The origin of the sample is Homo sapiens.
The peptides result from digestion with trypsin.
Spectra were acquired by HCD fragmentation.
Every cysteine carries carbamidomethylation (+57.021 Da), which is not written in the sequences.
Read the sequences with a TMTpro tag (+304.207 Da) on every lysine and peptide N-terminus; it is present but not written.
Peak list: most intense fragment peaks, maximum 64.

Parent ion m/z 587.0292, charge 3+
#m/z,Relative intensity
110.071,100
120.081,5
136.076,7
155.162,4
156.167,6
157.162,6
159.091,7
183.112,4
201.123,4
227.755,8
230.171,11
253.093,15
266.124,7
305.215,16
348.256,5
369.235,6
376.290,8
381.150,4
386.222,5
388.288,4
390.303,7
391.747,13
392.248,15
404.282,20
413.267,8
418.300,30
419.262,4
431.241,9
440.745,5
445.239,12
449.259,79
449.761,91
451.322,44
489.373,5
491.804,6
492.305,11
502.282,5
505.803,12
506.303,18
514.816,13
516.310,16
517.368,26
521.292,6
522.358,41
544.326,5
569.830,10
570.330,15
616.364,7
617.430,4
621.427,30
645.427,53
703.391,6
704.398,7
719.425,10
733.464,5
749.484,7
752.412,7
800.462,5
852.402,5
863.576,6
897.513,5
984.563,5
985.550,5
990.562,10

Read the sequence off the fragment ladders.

A neutral mass of 1758.066 Da follows from the precursor at m/z 587.0292 with charge 3+.

y series, read from the C-terminus, starting from water plus a proton (19.018):
y1 451.322: +432.304 = K(+304.21)
y2 522.358: +71.036 = A
y3 621.427: +99.069 = V
y4 749.484: +128.057 = Q
Gap from the last y ion to MH+: 1009.59 = a gap, left open

b ions in order from the N-terminus, measured from a proton (1.007):
b1 418.300: +417.293 = L/I with the terminal +304.21
b2 517.368: +99.068 = V
b3 645.427: +128.059 = Q
b5 897.513: +252.086 = a gap that may be D + H (this step gives no order)

Joining the ladders at b 897.513 and y 749.484: 113.08 = L/I

Partial sequence: LVQ{252.086}LQVAK. Each L may be isoleucine.

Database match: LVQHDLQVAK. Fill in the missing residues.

Gap 252.086 -> HD (252.086)
Its calculated mass is 1758.065 Da, and the precursor gives 1758.066.

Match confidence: confident
Assignments:
- 110.071: imm H
- 253.093: internal-HD
- 266.124: internal-QH
- 305.215: cleaved tag
- 381.150: internal-QHD
- 390.303: a1
- 391.747: b4^2+
- 418.300: b1
- 440.745: b5-NH3^2+
- 449.259: b5^2+
- 451.322: y1
- 489.373: a2
- 505.803: b6^2+
- 517.368: b2
- 522.358: y2
- 569.830: b7^2+
- 617.430: a3
- 621.427: y3
- 645.427: b3
- 749.484: y4
- 897.513: b5